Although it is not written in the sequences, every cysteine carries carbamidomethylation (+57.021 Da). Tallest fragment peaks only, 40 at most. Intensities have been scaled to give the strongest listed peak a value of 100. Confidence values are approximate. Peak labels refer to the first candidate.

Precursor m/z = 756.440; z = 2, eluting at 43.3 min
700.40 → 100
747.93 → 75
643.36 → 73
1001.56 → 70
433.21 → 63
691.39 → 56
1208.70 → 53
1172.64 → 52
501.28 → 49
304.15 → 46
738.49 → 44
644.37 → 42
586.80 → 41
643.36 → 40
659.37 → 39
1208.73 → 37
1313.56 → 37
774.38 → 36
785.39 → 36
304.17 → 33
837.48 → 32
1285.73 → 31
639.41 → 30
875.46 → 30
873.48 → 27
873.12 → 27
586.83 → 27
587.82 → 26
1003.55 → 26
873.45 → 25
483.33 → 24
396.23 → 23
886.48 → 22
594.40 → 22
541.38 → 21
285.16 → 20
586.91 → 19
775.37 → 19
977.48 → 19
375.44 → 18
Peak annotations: 304.17: y2, 433.21: y3, 659.37: y5, 774.38: y6, 873.48: y7, 1001.56: y8, 501.28: y8^2+, 1172.64: y10, 586.83: y10^2+, 1285.73: y11, 643.36: y11^2+, 639.41: b6, 738.49: b7, 1208.73: b11, 691.39: y12-NH3^2+, 747.93: precursor-NH3^2+, 285.16: int. LGN
Proposed sequence: ILLGNKVDLIEER, probability 99%
Molecular formula: C67H118N18O21; Calculated monoisotopic mass: 1510.8719 Da; Backbone bonds with an ion: 8 of 12; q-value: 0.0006; Protein match: GTP-binding protein (NEF87_004027, A0ABY6HY04); Protein positions: 118-130; Organism: Candidatus Lokiarchaeum; Neutral mass: 1510.865 Da

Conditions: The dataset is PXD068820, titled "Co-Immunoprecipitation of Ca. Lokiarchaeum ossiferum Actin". The sample was prepared from Candidatus Lokiarchaeum ossiferum. The sample: material: formaldehyde-crosslinked cell lysate; treatment: IgG beads (control); extract: immunoprecipitation, on-bead digest. The proteins underwent trypsin digestion. These spectra were measured on timsTOF HT.